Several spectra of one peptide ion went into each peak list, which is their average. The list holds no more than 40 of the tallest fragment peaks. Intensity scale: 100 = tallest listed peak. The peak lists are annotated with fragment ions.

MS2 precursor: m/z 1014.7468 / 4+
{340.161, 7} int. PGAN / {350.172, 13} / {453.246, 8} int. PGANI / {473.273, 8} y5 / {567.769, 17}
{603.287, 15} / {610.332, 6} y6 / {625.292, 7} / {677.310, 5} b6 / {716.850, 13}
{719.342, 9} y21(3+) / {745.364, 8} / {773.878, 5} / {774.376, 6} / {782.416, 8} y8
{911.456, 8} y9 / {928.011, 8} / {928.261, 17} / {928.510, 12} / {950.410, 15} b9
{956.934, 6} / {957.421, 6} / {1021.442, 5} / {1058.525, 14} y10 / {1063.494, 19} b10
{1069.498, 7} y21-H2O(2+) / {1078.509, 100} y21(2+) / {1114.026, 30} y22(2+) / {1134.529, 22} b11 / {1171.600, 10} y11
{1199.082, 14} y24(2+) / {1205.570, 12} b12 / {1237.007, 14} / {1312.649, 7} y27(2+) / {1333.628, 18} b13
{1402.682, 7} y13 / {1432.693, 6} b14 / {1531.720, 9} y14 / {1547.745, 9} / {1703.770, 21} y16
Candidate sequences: {"LN(deam)GDYISDALAAQVGGIGIAPGANIGDEC(cam)ALFEATHGTAPK": 0.90}
Chemical formula: C176H275N47O61S
Calculated monoisotopic mass: 4054.9582 Da
Intensity explained: 70%
Bonds covered: 19 of 40
Protein match: Isocitrate dehydrogenase [NADP] (icd, P08200)
Location: 304-344

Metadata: This sample is of Escherichia coli origin. Peptide fragmentation: HCD.